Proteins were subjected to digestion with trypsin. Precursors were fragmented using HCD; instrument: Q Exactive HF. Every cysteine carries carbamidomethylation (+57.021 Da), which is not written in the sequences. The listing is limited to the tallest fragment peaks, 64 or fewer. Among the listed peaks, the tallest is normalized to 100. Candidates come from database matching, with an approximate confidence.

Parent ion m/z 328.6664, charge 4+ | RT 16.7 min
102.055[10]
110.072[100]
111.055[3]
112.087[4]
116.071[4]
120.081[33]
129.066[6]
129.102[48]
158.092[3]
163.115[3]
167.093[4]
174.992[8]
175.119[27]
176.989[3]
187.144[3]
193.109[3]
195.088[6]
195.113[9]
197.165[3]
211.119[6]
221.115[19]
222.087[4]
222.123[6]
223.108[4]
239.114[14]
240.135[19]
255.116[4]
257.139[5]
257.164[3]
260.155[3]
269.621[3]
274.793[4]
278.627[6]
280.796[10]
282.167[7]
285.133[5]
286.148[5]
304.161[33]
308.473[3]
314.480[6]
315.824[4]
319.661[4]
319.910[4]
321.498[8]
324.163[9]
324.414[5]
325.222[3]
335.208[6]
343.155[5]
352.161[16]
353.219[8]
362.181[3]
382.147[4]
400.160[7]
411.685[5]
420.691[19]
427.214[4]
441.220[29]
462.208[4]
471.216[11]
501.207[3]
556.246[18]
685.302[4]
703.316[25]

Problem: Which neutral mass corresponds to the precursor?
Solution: Result 1310.636 Da; calc: (m/z − 1.00728) × 4.

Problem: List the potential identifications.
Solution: EKITHFDHER [99%]

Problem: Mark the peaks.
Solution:
- a1, 102.06
- imm(H), 110.07
- imm(R-NH3), 112.09
- imm(F), 120.08
- y1-NH3, 158.09
- y1, 175.12
- internal TH-CO, 211.12
- y3^2+, 221.12
- internal TH, 239.11
- b2-H2O, 240.14
- internal HF-CO, 257.14
- y4-H2O^2+, 269.62
- y4^2+, 278.63
- y6^3+, 280.80
- internal HF, 285.13
- y2-H2O, 286.15
- y2, 304.16
- y7^3+, 314.48
- precursor-H2O^4+, 324.16
- precursor-H2O^4+ isotope, 324.41
- y5-H2O^2+, 343.16
- y5^2+, 352.16
- b3-H2O, 353.22
- internal HFD, 400.16
- y6-H2O^2+, 411.69
- y6^2+, 420.69
- b7-H2O^2+, 427.21
- y3, 441.22
- y7-H2O^2+, 462.21
- y7^2+, 471.22
- internal THFD, 501.21
- y4, 556.25
- y5-H2O, 685.30
- y5, 703.32

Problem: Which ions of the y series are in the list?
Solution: y1, y2, y3, y4, y5, y6 and y7.

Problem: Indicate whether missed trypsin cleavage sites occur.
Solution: Total missed: 1 (after K2).

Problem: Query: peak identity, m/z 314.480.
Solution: Identity of m/z 314.480: y7^3+ - the last 7 residues (THFDHER), charge 3+.

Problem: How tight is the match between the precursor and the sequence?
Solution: Using the theoretical m/z of 328.6665, one obtains an error of -0.2 ppm.